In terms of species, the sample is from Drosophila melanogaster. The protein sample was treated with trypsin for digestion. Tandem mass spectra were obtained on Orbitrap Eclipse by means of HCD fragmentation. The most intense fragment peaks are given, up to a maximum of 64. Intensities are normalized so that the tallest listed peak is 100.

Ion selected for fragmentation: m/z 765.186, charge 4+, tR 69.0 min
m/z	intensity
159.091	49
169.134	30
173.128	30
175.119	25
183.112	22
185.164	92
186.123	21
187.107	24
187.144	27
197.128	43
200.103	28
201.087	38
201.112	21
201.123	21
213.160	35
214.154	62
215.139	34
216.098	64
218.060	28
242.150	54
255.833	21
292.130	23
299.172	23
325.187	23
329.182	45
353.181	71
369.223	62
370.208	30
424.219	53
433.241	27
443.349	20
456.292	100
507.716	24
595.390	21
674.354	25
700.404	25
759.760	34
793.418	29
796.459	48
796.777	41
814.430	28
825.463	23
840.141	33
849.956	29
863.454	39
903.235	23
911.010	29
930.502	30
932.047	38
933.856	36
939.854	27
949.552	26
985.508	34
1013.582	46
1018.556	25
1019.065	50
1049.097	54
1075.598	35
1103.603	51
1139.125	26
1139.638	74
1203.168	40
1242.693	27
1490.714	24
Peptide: QIQAVIQAGIFQQLRTVLEKGDFKAQK
Probability: 90%
Alternatives: none found
Modifications: none; Elemental formula: C138H229N39O39; Theoretical neutral mass: 3056.7135 Da; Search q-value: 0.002; Protein: Importin subunit alpha (Pen, P52295); Protein positions: 358-384; Species: Drosophila melanogaster; Precursor neutral mass: 3056.715 Da; Stretches of unproven order: Q1-I2, A4-V5, G9-I10, F11-K20, G21-K27
Marked peaks: 214.154 (a2) | 242.150 (b2) | 299.172 (int. QAV) | 329.182 (y3-NH3) | 353.181 (b3-NH3) | 370.208 (b3) | 424.219 (b4-NH3) | 456.292 (y4-H2O) | 759.760 (y20^3+) | 793.418 (y7) | 840.141 (y22^3+) | 1018.556 (y17^2+) | 1019.065 (y17^2+ iso1) | 1103.603 (y19^2+) | 1139.125 (y20^2+) | 1203.168 (y21^2+)